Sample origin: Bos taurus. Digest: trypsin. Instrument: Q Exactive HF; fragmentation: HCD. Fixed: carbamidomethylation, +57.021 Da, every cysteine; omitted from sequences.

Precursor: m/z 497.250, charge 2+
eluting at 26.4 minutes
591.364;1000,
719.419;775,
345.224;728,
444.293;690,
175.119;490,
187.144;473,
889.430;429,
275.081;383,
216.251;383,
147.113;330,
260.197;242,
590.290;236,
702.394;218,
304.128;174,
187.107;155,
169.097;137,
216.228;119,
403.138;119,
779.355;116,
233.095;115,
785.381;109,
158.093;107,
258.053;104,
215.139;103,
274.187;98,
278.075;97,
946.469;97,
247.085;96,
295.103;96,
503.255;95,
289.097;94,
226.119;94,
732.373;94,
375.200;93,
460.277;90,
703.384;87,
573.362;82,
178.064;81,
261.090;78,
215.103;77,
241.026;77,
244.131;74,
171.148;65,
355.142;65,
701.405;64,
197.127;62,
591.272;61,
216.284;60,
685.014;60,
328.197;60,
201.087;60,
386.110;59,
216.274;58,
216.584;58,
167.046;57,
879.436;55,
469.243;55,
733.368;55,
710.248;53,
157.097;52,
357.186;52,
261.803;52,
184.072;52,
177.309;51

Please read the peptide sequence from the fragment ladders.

Converting the precursor at m/z 497.250 (2+) to neutral mass gives 992.485 Da.

y series, C-terminal end first, starting from the mass of water plus a proton (19.018):
y1 175.119: +156.101 = R
y2 274.187: +99.068 = V
y3 345.224: +71.037 = A
y4 444.293: +99.069 = V
y5 591.364: +147.071 = F
y6 719.419: +128.055 = Q
Subtract the last y ion from the whole peptide (MH+): 274.07 = perhaps C(+57.02) + N (order unknown)

Reading from the N-terminal end, the b series starts at a proton (1.007):
b2 275.081: +274.074 = perhaps C(+57.02) + N (order unknown)
b3 403.138: +128.057 = Q

Together the steps give (274.074 Da)QFVAVR, with each open stretch written as its mass.

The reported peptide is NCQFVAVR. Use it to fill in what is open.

NC[Carbamidomethyl] weighs 274.074, for the gap of 274.074.
Its calculated mass is 992.486 Da, and the precursor gives 992.485.

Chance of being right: 99%
Peak identities:
158.093: y1-NH3
175.119: y1
247.085: a2
258.053: b2-NH3
274.187: y2
275.081: b2
289.097: int(CQ)
328.197: y3-NH3
345.224: y3
375.200: int(QFV)
386.110: b3-NH3
403.138: b3
444.293: y4
591.364: y5
702.394: y6-NH3
719.419: y6